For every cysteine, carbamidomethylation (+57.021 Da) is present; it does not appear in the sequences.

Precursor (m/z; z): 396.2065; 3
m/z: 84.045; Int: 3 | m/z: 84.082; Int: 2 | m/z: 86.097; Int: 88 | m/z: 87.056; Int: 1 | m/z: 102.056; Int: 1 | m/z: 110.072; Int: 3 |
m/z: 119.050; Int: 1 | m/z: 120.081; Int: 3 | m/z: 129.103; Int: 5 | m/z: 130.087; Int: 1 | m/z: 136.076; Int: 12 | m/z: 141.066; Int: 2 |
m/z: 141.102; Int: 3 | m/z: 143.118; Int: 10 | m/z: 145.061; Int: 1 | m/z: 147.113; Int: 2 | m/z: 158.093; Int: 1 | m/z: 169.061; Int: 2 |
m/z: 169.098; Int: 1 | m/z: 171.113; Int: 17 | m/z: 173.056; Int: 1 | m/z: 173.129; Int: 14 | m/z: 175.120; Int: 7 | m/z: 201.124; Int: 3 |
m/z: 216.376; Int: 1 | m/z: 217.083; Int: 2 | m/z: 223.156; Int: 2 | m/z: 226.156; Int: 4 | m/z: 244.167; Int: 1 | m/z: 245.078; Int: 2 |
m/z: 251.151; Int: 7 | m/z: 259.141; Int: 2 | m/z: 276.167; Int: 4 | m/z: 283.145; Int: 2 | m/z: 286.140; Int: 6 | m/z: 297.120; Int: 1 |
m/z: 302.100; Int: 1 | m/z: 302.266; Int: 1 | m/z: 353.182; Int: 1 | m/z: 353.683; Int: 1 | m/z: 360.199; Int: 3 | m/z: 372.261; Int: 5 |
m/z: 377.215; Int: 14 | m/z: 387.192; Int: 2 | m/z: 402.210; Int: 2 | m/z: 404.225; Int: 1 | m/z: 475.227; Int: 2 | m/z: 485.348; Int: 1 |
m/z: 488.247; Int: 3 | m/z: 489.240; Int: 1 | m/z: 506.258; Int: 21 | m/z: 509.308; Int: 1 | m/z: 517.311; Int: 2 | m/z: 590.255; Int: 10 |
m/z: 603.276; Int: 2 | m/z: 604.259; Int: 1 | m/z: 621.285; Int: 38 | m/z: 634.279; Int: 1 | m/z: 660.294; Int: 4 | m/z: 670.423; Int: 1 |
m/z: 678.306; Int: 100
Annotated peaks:
immonium L/I	86.097
y(1)-H2O	129.103
y(3)	372.261
immonium E-H2O	84.045
b(2)-H2O	169.061
y(1)	147.113
immonium K-NH3	84.082
a(1)	102.056
y(6)	670.423
y(4)	485.348
y(1)-NH3	130.087
Peptide call: EGGGSEGQIPKK 0.90
Monoisotopic mass: 1185.5990 Da
Explained intensity: 25%
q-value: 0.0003
Protein: pyridoxal 5'-phosphate synthase (glutamine hydrolyzing) (Esi_0185_0038, D7FP46)
Position in protein: 286-297
Organism: Ectocarpus siliculosus
Observed mass: 1185.598 Da
Order not fixed by the main ion series: E1-E6, G7-Q8, P10-K11
Looks chimeric with: LGDETTR, 2+, precursor 396.20. Ions: b(2) 171.113, y(1) 175.120, y(2) 276.167, b(3) 286.140, y(3) 377.215, y(4) 506.258, y(5) 621.285, y(6) 678.306

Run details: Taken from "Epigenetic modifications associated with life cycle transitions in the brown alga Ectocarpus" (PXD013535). The sample is from Ectocarpus siliculosus. For digestion, trypsin was used. Setup: Q Exactive HF-X, HCD.